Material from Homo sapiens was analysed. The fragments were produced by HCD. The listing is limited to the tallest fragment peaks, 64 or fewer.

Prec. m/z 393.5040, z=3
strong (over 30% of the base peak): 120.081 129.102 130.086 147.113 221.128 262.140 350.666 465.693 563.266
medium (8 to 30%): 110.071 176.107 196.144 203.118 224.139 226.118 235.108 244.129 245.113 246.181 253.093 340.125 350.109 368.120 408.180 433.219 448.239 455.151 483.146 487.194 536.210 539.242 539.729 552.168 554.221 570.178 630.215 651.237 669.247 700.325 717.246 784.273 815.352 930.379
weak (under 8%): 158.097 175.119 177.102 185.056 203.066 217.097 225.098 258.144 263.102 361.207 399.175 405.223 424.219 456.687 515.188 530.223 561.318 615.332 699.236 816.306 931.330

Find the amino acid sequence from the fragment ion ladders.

Neutral precursor mass: 1177.490 Da, from m/z 393.5040 at charge 3+.

y ions, from the C-terminus, starting at water plus a proton (19.018):
y1 147.113: +128.095 = K
y2 262.140: +115.027 = D
y3 361.207: +99.067 = V
y4 448.239: +87.032 = S
y5 563.266: +115.027 = D
y6 700.325: +137.059 = H
y7 815.352: +115.027 = D
y8 930.379: +115.027 = D
The whole peptide (MH+) lies 248.12 above the last y ion, matching a mass that would fit F + T

From these steps alone: {248.12}DDHDSVDK.

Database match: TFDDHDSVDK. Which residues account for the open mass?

The gap of 248.12 is TF, calculated 248.116.
Its calculated mass is 1177.489 Da, and the precursor gives 1177.490.

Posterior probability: 0.99
Marked peaks:
y1: 147.113
y2: 262.140
y3: 361.207
y4: 448.239
y5: 563.266
y6: 700.325
y6^2: 350.666
y7: 815.352
y7^2: 408.180
y8: 930.379
y8^2: 465.693
y1-H2O: 129.102
y1-NH3: 130.086
y2-H2O: 244.129
y2-NH3: 245.113
y7-H2O^2: 399.175
y8-H2O^2: 456.687
y9-H2O^2: 530.223
a2: 221.128
internal DS-H2O: 185.056
internal DS: 203.066
internal DH-CO: 225.098
internal FD-CO: 235.108
internal DH: 253.093
internal FD: 263.102
internal HDS: 340.125
internal DDH: 368.120
internal DHDS: 455.151
internal DDHD: 483.146
internal FDDH: 515.188
imm(H): 110.071
imm(F): 120.081